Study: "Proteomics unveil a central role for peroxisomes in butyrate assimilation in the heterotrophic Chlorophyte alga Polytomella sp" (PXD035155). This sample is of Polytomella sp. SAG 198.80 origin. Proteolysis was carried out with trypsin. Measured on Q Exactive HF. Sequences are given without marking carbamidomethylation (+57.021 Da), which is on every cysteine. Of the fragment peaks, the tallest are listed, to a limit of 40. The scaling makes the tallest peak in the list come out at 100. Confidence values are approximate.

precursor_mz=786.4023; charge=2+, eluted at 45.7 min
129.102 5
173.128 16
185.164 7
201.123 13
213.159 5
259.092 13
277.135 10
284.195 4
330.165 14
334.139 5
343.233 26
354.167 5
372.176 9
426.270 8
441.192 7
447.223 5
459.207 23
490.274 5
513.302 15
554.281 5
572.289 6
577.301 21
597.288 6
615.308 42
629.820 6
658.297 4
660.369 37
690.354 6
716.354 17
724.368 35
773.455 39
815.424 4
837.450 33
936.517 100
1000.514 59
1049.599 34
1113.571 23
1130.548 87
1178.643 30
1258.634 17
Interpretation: SLEEIYLFSM[Oxidation]PVK, confident, 99%
Share of listed intensity explained: 67%; Protein: Small ribosomal subunit protein uS5 (PPAR00522_LOCUS13820, A0A7S0V6W1); Observed mass: 1570.790 Da
Assigned peaks: y1-H2O = 129.10, a2 = 173.13, b2 = 201.12, b3 = 330.17, y3 = 343.23, int LEE-H2O = 354.17, int LEE = 372.18, y4-CH4SO = 426.27, b4-H2O = 441.19, b4 = 459.21, y5-CH4SO = 513.30, b5-H2O = 554.28, b5 = 572.29, y5 = 577.30, y6-CH4SO = 660.37, y6 = 724.37, y7-CH4SO = 773.46, y7 = 837.45, y8-CH4SO = 936.52, y8 = 1000.51, y9-CH4SO = 1049.60, y10-CH4SO = 1178.64